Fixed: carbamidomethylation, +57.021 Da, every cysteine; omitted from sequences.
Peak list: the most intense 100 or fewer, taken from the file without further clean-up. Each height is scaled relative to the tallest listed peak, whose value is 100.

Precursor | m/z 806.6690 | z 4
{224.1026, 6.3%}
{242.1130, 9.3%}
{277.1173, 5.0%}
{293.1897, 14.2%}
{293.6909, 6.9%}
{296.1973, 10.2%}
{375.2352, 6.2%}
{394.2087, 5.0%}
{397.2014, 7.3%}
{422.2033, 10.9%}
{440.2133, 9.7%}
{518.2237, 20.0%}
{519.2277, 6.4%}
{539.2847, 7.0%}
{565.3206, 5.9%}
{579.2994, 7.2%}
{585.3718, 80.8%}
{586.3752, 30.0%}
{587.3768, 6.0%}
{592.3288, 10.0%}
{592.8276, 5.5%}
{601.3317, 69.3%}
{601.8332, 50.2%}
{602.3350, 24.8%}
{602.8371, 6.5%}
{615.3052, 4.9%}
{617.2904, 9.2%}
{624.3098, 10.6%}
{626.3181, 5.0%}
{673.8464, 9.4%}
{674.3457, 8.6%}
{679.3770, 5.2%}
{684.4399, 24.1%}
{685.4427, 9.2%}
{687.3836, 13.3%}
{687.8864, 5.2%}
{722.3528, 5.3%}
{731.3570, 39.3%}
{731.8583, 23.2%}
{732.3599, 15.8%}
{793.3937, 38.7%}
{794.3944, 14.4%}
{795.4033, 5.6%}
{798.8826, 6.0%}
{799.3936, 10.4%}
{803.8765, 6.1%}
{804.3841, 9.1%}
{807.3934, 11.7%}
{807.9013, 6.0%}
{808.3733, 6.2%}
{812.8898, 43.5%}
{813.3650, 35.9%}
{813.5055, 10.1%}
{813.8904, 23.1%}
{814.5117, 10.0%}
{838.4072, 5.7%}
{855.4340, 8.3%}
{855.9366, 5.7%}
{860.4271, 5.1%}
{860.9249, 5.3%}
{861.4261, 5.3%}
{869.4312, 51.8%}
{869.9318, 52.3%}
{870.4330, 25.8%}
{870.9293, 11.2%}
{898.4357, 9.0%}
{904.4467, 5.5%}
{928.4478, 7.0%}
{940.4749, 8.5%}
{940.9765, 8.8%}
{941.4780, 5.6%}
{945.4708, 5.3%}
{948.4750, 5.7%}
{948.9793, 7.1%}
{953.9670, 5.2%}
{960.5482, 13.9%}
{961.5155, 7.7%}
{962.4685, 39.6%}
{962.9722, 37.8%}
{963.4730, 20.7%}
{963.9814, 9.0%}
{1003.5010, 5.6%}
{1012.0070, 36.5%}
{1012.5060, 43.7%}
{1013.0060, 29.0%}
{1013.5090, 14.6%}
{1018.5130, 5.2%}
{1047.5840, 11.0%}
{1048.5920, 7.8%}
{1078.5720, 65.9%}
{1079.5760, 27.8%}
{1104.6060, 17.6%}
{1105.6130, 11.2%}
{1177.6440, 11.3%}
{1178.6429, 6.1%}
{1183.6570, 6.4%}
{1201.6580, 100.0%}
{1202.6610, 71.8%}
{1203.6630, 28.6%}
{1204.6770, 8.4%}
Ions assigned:
- y3, 375.2352
- y5, 585.3718
- y5 2+, 293.1897
- y6, 684.4399
- y8, 960.5482
- y9, 1047.5840
- y10, 1104.6060
- y11, 1201.6580
- y11 2+, 601.3317
- b5, 579.2994
- b7, 793.3937
- b7 2+, 397.2014
- b10, 1018.5130
- b12 2+, 624.3098
- b13 2+, 673.8464
- b14 2+, 731.3570
- b15 2+, 812.8898
- b16 2+, 869.4312
- b17 2+, 962.4685
- b18 2+, 1012.0070
- y11-H2O, 1183.6570
- y11-H2O 2+, 592.3288
- b12-H2O 2+, 615.3052
- b14-H2O 2+, 722.3528
- b15-H2O 2+, 803.8765
- b16-H2O 2+, 860.4271
- b17-NH3 2+, 953.9670
- b18-NH3 2+, 1003.5010
- internal PGS-H2O, 224.1026
- internal PGS, 242.1130
- internal FE, 277.1173
- internal PGSFE, 518.2237
- internal PGSFEV, 617.2904
- y5 2+ isotope, 293.6909
- internal PGSFE isotope, 519.2277
- y5 isotope, 586.3752
- y5 2nd isotope, 587.3768
- y11-H2O 2+ isotope, 592.8276
- y11 2+ isotope, 601.8332
- y11 2+ 2nd isotope, 602.3350
- y11 2+ 3rd isotope, 602.8371
- b13 2+ isotope, 674.3457
- y6 isotope, 685.4427
- b14 2+ isotope, 731.8583
- b14 2+ 2nd isotope, 732.3599
- b7 isotope, 794.3944
- b7 2nd isotope, 795.4033
- b15-H2O 2+ isotope, 804.3841
- b16-H2O 2+ isotope, 860.9249
- b16-H2O 2+ 2nd isotope, 861.4261
- b16 2+ isotope, 869.9318
- b16 2+ 2nd isotope, 870.4330
- b16 2+ 3rd isotope, 870.9293
- b17 2+ isotope, 962.9722
- b17 2+ 2nd isotope, 963.4730
- b17 2+ 3rd isotope, 963.9814
- b18 2+ isotope, 1012.5060
- b18 2+ 2nd isotope, 1013.0060
- b18 2+ 3rd isotope, 1013.5090
- y9 isotope, 1048.5920
- y10 isotope, 1105.6130
- y11 isotope, 1202.6610
- y11 2nd isotope, 1203.6630
Best hit: RHGIDVDPAGTQVDYIWVPGSFEVPLVTR 0.99
Bond coverage: 16 of 28; Source protein: 6,7-dimethyl-8-ribityllumazine synthase (ribH, P73527); Neutral mass: 3222.647 Da

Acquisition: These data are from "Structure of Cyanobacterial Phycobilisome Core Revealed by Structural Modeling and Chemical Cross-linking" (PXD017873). Sample organism: Synechocystis sp. PCC 6803 substr. GT-S. The sample: treatment: BS3 chemical cross-linking. The digest was prepared with trypsin. Acquisition instrument: Q Exactive HF.